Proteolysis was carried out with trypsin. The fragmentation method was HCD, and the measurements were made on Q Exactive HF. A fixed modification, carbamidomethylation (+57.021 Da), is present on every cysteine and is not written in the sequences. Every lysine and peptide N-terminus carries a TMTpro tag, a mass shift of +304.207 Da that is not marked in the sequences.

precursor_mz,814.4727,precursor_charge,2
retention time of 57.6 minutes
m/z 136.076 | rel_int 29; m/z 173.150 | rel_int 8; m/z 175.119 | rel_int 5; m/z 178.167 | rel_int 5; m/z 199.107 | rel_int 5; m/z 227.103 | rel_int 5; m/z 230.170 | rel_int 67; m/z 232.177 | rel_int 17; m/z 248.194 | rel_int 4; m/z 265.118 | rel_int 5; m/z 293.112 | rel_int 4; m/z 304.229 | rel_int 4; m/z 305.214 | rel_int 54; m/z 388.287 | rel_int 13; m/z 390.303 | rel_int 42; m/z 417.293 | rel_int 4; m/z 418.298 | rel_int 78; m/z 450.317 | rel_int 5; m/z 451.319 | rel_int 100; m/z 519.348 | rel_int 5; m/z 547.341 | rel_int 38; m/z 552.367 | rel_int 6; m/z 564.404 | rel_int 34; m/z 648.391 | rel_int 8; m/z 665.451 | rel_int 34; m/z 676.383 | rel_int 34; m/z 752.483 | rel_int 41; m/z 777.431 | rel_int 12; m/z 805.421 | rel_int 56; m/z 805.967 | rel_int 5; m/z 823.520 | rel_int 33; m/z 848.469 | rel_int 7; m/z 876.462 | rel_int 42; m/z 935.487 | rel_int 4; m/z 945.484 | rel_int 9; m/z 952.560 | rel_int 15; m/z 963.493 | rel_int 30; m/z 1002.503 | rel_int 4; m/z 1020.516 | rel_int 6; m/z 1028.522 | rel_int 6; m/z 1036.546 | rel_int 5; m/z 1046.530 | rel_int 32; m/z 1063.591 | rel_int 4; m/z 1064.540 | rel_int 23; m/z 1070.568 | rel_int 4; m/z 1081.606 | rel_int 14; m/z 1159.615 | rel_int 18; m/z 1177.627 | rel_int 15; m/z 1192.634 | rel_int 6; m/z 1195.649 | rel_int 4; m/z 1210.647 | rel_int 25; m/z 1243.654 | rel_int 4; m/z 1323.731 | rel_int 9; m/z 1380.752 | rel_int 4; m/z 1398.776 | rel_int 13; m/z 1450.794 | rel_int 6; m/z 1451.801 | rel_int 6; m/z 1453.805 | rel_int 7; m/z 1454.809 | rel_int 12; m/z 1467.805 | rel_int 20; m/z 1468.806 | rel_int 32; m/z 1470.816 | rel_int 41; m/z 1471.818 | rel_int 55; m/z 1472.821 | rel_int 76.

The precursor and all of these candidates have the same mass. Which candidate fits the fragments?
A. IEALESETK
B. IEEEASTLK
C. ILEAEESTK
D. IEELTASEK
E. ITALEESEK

The answer is IEEEASTLK, option B.

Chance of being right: 99%
Peaks accounted for: y1 at 451.319 | b1 at 418.298 | b4 at 805.421 | tag ion at 305.214 | b5 at 876.462 | a1 at 390.303 | y4 at 752.483 | b2 at 547.341 | b3 at 676.383 | y2 at 564.404 | y3 at 665.451 | y5 at 823.520 | b7-18 at 1046.530 | b6 at 963.493 | y8 at 1210.647 | b7 at 1064.540 | b8-18 at 1159.615 | y6 at 952.560 | b8 at 1177.627 | y7 at 1081.606 | a4 at 777.431 | b6-18 at 945.484 | a3 at 648.391 | a5 at 848.469 | y8-18 at 1192.634 | a2 at 519.348 | a7 at 1036.546 | y7-18 at 1063.591